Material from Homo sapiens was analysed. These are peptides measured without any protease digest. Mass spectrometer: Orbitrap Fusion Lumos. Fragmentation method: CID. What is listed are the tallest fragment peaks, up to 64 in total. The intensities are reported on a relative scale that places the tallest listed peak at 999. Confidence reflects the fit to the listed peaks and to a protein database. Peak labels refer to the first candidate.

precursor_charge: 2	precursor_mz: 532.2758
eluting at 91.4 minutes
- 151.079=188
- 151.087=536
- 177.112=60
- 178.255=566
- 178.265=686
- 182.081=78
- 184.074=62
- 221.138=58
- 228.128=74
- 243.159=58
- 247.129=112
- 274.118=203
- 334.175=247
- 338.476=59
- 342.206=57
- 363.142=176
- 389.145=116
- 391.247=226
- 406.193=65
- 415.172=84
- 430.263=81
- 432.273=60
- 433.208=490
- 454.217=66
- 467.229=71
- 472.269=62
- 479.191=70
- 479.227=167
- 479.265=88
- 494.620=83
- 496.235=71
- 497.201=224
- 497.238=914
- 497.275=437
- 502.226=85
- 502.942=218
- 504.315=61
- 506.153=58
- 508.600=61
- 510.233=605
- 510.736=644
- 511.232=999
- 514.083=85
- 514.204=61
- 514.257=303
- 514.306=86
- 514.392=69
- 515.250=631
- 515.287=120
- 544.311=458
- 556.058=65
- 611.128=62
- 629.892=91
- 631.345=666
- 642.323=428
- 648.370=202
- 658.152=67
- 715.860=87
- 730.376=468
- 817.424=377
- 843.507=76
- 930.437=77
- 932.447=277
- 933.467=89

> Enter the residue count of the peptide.
Number of residues: 9.

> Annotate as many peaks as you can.
247.129 y2, 433.208 y3, 730.376 y6, 334.175 b3, 544.311 b5, 631.345 b6, 817.424 b7, 932.447 b8, 502.226 y4-H2O, 389.145 int(SWD)

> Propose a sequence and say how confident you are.
FVSPLSWDL (confidence 99%)